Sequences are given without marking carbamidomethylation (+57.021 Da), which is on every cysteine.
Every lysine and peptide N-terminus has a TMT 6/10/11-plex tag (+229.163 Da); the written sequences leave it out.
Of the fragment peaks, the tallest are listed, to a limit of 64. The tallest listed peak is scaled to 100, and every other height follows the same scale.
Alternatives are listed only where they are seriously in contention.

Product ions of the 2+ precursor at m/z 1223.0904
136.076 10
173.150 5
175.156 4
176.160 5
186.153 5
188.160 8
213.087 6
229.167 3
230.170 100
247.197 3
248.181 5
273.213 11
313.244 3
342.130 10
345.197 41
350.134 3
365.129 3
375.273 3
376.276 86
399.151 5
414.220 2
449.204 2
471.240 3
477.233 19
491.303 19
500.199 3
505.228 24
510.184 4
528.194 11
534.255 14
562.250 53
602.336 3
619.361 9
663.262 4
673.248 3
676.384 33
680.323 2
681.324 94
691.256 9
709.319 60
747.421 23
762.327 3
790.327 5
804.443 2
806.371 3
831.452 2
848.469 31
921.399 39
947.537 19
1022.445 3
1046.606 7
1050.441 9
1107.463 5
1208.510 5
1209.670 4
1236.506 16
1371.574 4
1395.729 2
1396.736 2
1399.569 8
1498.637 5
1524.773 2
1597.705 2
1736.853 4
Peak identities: {"y1": 376.276, "y2": 491.303, "y3": 619.361, "y4": 676.384, "y5": 747.421, "y6": 848.469, "y7": 947.537, "y8": 1046.606, "y9": 1209.670, "y11": 1395.729, "y12": 1524.773, "y14": 1736.853, "b1": 345.197, "b2": 505.228, "b3": 562.250, "b4": 709.319, "b5": 806.371, "b6": 921.399, "b7": 1050.441, "b8": 1107.463, "b9": 1236.506, "b10": 1399.569, "b11": 1498.637, "b12": 1597.705, "y3-17": 602.336, "a2": 477.233, "a3": 534.255, "a4": 681.324, "a7": 1022.445, "a9": 1208.510, "a10": 1371.574, "PD internal": 213.087, "PDE internal": 342.130, "GEY internal": 350.134, "CGF internal": 365.129, "PDEG internal": 399.151, "GEYV internal": 449.204, "PDEGE internal": 528.194, "PDEGEY internal": 691.256, "imm Y": 136.076, "cleaved tag": 230.170, "y11 isotope": 1396.736}
Best match: DCGFPDEGEYVVTAGQDK (firm, 99%)
Mods: only the fixed ones
Elemental formula: C100[13C]8H163N23[15N]2O37S
Theoretical neutral mass: 2444.1572 Da
Bonds covered: 17 of 17
Protein's organism: Mus musculus

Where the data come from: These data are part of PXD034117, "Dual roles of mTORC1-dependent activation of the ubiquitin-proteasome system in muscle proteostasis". Species: Mus musculus. Sample details: material: skeletal muscle. The peptides result from digestion with trypsin. The mass spectrometer was Q Exactive HF.